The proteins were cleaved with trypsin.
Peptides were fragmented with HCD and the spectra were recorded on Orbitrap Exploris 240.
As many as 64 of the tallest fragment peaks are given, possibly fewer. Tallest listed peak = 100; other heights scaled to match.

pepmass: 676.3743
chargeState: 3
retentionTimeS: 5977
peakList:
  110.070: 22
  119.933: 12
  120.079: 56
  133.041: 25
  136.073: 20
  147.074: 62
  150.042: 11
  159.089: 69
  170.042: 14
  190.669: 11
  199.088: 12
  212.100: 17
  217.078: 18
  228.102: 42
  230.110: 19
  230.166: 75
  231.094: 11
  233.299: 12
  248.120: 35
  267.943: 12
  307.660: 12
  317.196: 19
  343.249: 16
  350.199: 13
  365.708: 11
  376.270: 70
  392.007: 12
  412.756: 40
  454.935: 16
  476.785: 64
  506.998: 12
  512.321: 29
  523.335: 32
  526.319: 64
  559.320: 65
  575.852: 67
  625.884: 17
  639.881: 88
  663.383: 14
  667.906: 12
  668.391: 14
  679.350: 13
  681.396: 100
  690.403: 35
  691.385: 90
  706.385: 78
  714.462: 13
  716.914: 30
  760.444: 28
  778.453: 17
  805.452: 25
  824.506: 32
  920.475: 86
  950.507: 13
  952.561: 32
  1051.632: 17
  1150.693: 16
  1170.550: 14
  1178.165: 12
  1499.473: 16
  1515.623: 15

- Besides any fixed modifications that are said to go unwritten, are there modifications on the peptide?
  Yes (a TMT 6/10/11-plex tag on the N-terminus).

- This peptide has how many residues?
  16 amino acid residues.

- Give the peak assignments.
  147.07  y1 +Q
248.12  y2 +T
824.51  b5
412.76  b5^2+
952.56  b6 +Q
476.79  b6^2+
1051.63  b7 +V
526.32  b7^2+
1150.69  b8 +V
575.85  b8^2+
639.88  b9^2+ +Q
690.40  b10^2+ +T
230.11  y2-18
231.09  y2-17
681.40  b10-18^2+
716.91  b11-18^2+
230.17  whole tag

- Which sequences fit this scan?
  (tmt)-RPLIDQVVQTALSETQ
Confidence: 0.99

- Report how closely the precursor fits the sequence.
  The mass error is -12.4 ppm, as the calculated m/z is 676.3827.